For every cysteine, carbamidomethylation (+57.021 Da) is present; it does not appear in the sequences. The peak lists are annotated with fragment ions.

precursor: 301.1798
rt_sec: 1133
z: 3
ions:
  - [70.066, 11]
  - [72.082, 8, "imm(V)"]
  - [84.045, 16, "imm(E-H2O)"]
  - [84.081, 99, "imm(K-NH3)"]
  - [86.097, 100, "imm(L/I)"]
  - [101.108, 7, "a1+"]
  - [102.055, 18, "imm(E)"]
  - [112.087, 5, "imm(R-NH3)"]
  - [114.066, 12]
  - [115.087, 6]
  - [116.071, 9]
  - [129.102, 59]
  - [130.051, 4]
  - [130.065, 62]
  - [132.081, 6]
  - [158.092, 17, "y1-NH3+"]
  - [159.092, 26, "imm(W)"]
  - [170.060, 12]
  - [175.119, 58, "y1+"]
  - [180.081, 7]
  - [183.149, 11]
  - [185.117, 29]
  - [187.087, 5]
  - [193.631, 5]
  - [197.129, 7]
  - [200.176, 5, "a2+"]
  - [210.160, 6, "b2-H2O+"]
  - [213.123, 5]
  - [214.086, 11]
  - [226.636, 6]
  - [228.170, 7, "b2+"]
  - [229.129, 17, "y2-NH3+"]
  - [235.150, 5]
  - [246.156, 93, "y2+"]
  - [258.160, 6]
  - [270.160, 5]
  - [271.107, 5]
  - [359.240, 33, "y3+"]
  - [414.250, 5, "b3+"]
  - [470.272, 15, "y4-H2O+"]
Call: KVWELAR
P(correct): 99%
PTMs: none
Monoisotopic mass: 900.5181 Da
Error: -0.6 ppm
Matched intensity: 65%
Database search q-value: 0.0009
Taxon: Homo sapiens
Observed mass: 900.518 Da
Residues whose order the peaks leave open: K1-V2

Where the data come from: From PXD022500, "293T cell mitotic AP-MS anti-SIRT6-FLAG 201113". The sample under study is from Homo sapiens. Recorded for this sample: strain: HEK293T; material: cells; treatment: paclitaxel (mitotic arrest); time: mitosis; medium: DMEM with 10% fetal bovine serum; extract: anti-FLAG immunoprecipitation, in-gel digest. Digestion enzyme: trypsin. MS instrument: Q Exactive HF | fragmentation: HCD.